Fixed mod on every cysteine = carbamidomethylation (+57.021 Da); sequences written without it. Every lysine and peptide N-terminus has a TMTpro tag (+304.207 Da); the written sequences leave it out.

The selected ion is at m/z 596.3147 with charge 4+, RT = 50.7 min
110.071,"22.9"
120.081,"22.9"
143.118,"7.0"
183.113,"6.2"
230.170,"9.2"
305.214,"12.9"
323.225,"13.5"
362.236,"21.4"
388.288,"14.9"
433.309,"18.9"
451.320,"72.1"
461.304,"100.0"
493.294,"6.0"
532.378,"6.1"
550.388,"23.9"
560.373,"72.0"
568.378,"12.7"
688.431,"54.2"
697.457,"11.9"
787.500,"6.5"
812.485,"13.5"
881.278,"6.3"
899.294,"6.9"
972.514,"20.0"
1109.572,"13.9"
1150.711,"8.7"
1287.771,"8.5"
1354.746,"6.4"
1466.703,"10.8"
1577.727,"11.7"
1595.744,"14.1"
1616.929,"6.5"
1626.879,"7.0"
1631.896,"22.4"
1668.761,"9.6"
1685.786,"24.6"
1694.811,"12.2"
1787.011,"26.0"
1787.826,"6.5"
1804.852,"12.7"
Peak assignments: y1 at 451.320; y2 at 550.388; y3 at 697.457; y4 at 812.485; y5 at 972.514; y6 at 1109.572; y9 at 1466.703; y10 at 1595.744; y11 at 1694.811; b1 at 362.236; b2 at 461.304; b3 at 560.373; b4 at 688.431; b5 at 787.500; b12 at 1685.786; y10-H2O at 1577.727; y12-H2O at 1804.852; b12-NH3 at 1668.761; a2 at 433.309; a3 at 532.378; H immonium at 110.071; F immonium at 120.081; whole tag at 305.214
Top hit: GVVQVENENHCDFVK - 99%
Molecular formula: C91[13C]14H166N24[15N]4O32S
Precursor mass error: +0.1 ppm
Matched intensity: 77%
Cleavages seen: 12 of 14
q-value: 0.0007
Measured neutral mass: 2381.230 Da
Specificity: one end was not made by the enzyme
Order not fixed by the main ion series: N7-N9

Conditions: Derived from Rattus norvegicus. Experimental condition: material: hippocampus; time: young adult (8 weeks old at start); tmt mix: ethanol gavage and water gavage rats; fraction: 20. The peptides come from proteins digested with trypsin. The experiment used Q Exactive HF as its mass spectrometer.